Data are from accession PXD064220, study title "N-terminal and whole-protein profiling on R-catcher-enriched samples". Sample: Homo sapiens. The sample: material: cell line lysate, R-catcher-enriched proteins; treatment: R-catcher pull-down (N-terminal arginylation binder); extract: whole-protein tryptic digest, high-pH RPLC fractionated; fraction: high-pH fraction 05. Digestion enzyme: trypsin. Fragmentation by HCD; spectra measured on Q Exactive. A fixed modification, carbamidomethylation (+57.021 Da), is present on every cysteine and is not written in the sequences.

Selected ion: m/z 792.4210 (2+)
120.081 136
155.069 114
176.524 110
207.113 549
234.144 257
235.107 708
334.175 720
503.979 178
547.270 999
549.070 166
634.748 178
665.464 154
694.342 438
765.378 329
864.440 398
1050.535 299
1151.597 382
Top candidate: SFVVTSVVAFPTDSK 99%
Mods: none
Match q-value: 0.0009
Precursor neutral mass: 1582.827 Da
Order not fixed by the main ion series: S1-F2, S6-V7, P11-D13, S14-K15
Peaks accounted for:
ion	m/z
Imm-F	120.081
a2	207.113
y2	234.144
b2	235.107
b3	334.175
y5	547.270
y6	694.342
y7	765.378
y8	864.440
y10	1050.535
y11	1151.597